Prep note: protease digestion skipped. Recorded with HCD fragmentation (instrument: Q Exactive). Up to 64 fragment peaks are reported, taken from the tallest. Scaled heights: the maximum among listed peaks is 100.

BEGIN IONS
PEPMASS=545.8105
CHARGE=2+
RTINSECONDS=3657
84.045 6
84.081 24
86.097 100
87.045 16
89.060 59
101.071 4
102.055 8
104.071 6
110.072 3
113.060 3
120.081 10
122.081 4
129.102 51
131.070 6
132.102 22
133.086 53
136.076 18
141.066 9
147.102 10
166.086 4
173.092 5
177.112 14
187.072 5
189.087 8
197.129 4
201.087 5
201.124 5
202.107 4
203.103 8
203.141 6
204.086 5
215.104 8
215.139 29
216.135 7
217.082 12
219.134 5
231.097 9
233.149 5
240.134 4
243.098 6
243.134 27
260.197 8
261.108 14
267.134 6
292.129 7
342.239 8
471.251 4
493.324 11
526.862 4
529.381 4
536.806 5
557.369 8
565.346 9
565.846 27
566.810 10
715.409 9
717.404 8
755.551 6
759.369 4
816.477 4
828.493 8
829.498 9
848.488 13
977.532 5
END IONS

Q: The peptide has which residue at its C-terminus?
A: L/I = leucine or isoleucine.

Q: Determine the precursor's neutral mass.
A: Taking the proton mass 1.00728 off the m/z and then multiplying by 2 gives 1089.606 Da.

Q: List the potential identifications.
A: IEYQSKPLL (confidence 99%)

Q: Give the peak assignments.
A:
  84.05 imm. E-H2O
  84.08 imm. K-NH3
  86.10 imm. L/I
  101.07 imm. Q
  102.06 imm. E
  132.10 y1
  136.08 imm. Y
  215.14 a2
  243.13 b2
  342.24 y3
  536.81 precursor-H2O²⁺
  557.37 y5
  848.49 y7
  977.53 y8

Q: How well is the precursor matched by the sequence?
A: theoretical_mz=545.8108; error=-0.5 ppm.